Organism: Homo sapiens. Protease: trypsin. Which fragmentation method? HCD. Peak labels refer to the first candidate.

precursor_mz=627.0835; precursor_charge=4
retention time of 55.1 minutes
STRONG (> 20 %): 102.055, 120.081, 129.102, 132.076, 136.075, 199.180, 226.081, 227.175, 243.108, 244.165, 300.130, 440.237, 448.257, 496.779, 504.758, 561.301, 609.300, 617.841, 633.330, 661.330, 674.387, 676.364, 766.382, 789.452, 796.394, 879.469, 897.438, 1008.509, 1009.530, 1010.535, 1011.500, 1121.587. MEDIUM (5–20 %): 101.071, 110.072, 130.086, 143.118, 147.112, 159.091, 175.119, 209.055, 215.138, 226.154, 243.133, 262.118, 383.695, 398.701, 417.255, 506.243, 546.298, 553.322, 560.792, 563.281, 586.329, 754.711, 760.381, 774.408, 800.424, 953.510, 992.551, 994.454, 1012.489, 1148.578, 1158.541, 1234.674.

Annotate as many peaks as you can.
147.11 -> y1+ +K; 417.26 -> y3+ +NR; 546.30 -> y4+ +E; 633.33 -> y5+ +S; 796.39 -> y6+ +Y; 398.70 -> y6++; 897.44 -> y7+ +T; 506.24 -> y8++ +N; 1158.54 -> y9+ +F; 760.38 -> y18+++; 227.18 -> b2+ +II; 879.47 -> b7+; 440.24 -> b7++; 992.55 -> b8+ +I; 496.78 -> b8++; 553.32 -> b9++ +I; 1234.67 -> b10+ +E; 617.84 -> b10++; 674.39 -> b11++ +I; 129.10 -> y1-H2O+; 130.09 -> y1-NH3+; 994.45 -> y8-NH3+; 199.18 -> a2+; 215.14 -> internal-IT; 243.13 -> internal-EI; 262.12 -> internal-FN; 102.06 -> E immonium; 110.07 -> H immonium; 120.08 -> F immonium; 136.08 -> Y immonium

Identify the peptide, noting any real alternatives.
{"IITHREEIIEIFNTYSENRK": "99%"}

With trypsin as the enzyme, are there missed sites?
2 in total, after R5 and R19.